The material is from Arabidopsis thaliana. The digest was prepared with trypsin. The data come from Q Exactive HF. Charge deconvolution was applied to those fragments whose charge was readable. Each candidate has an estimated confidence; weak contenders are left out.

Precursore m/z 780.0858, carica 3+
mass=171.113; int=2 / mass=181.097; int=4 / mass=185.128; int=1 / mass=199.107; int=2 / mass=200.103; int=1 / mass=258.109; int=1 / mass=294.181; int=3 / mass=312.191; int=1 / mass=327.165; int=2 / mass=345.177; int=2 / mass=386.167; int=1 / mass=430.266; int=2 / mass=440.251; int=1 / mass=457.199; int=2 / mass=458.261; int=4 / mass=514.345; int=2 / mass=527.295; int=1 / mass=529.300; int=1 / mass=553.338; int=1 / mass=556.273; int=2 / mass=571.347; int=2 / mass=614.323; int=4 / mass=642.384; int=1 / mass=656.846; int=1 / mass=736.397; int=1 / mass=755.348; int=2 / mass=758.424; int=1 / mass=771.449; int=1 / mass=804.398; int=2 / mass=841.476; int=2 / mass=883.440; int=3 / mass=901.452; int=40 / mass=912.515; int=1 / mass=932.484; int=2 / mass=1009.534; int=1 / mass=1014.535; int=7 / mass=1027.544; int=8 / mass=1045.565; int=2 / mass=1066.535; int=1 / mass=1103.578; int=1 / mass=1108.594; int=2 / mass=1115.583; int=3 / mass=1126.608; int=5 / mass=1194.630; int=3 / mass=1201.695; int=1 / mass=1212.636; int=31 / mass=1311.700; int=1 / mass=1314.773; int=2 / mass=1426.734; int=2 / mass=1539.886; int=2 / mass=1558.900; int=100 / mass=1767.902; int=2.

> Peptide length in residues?
Peptide length = 23 residues.

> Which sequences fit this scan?
1. IGSSLIAQAADVPTLPW[Trp->Kynurenin]SGSHVK: 90%

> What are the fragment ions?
{"b2": 171.113, "PT-H2O internal": 181.097, "IA internal": 185.128, "PT internal": 199.107, "AQ internal": 200.103, "AAD internal": 258.109, "PTL-H2O internal": 294.181, "PTL internal": 312.191, "b4-H2O": 327.165, "b4": 345.177, "QAAD internal": 386.167, "a5": 430.266, "b5-H2O": 440.251, "b5": 458.261, "y5": 527.295, "b6-H2O": 553.338, "b6": 571.347, "y6": 614.323, "b7": 642.384, "y7": 804.398, "b9": 841.476, "y8-H2O": 883.440, "y8": 901.452, "b10": 912.515, "y18-NH3++": 932.484, "b11-H2O": 1009.534, "y9": 1014.535, "b11": 1027.544, "b12-H2O": 1108.594, "y10": 1115.583, "b12": 1126.608, "y11-H2O": 1194.630, "y11": 1212.636, "y12": 1311.700, "y13": 1426.734, "y17": 1767.902}